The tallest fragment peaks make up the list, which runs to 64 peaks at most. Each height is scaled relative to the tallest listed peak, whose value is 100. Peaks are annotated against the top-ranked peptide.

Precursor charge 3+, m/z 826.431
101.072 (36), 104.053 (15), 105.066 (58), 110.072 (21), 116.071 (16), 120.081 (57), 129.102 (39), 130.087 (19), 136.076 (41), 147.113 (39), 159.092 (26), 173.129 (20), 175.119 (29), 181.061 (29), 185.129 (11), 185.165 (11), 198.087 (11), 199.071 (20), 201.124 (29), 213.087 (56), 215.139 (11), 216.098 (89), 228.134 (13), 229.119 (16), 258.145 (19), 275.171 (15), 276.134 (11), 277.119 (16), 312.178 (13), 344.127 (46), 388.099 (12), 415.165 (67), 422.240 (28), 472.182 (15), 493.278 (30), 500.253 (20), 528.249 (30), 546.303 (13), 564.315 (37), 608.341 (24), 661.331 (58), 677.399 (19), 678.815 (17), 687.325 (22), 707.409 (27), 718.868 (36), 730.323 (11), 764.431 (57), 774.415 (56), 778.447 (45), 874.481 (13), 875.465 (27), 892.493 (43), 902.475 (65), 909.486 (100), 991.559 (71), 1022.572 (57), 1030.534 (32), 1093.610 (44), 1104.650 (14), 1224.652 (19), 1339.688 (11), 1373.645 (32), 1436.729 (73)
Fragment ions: 147.113 -> y(1), 275.171 -> y(2), 422.240 -> y(3), 493.278 -> y(4), 564.315 -> y(5), 677.399 -> y(6), 764.431 -> y(7), 892.493 -> y(8), 991.559 -> y(9), 1104.650 -> y(10), 546.303 -> b(4), 661.331 -> b(5), 774.415 -> b(6), 902.475 -> b(7), 1030.534 -> b(8), 1373.645 -> b(11), 687.325 -> b(11)++, 129.102 -> y(1)-H2O, 130.087 -> y(1)-NH3, 258.145 -> y(2)-NH3, 874.481 -> y(8)-H2O, 875.465 -> y(8)-NH3, 678.815 -> b(11)-NH3++, 472.182 -> QNND internal, 101.072 -> imm Q, 120.081 -> imm F
Sequences that fit:
  LRFEDIQQNNDIVQSLAAFQK - confident
Chemical formula: C109H173N31O35; Calculated monoisotopic mass: 2476.2710 Da; Share of listed intensity explained: 42%; Protein match: Bifunctional apoptosis regulator (BFAR, Q9NZS9); Organism: Homo sapiens; Precursor neutral mass: 2476.271 Da

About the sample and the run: The sample under study is from Homo sapiens. Experimental condition: material: bladder tissue; method: LC-MS/MS, Q Exactive HF. Protease: trypsin. The fragmentation method was HCD.